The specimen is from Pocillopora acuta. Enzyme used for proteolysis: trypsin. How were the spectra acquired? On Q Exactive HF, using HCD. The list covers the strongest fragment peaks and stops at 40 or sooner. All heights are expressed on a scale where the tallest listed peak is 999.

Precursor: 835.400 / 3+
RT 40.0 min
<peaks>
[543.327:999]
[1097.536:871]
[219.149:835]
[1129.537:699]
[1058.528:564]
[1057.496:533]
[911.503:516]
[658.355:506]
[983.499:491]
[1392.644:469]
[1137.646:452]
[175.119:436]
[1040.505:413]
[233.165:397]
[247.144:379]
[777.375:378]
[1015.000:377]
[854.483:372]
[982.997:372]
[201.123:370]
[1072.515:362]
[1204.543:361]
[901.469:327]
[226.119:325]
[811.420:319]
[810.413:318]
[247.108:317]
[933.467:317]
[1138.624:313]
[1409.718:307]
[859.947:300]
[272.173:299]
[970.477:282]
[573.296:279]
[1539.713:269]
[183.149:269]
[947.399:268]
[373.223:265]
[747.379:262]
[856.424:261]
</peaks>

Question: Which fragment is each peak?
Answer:
175.119  y1
373.223  y3
543.327  y5
658.355  y6
854.483  y8
911.503  y9
810.413  y14 2+
859.947  y15 2+
933.467  y16 2+
1015.000  y17 2+
1072.515  y18 2+
1129.537  y19 2+
247.144  b2
901.469  y16-CH4SO 2+
982.997  y17-CH4SO 2+
1097.536  y19-CH4SO 2+
1057.496  b18-H2O 2+
219.149  a2
983.499  y17-CH4SO 2+ isotope

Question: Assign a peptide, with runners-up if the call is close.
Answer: VFNDYM[Oxidation]VFREEFGPVDGLPTR
Confidence in the match: very strong, 99%
Not ruled out: none

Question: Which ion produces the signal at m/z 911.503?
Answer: m/z 911.503 is labelled y9, which refers to the last 9 residues (GPVDGLPTR), charge 1+.

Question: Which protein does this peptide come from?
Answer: Pyruvate carboxylase (pdam_00006528, A0A3M6THW2, Pocillopora damicornis), residues 1010 to 1030; the same sequence is also encoded elsewhere (other genes: 1).

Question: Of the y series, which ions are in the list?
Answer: y1, y3, y5, y6, y8, y9, y14, y15, y16, y17, y18 and y19.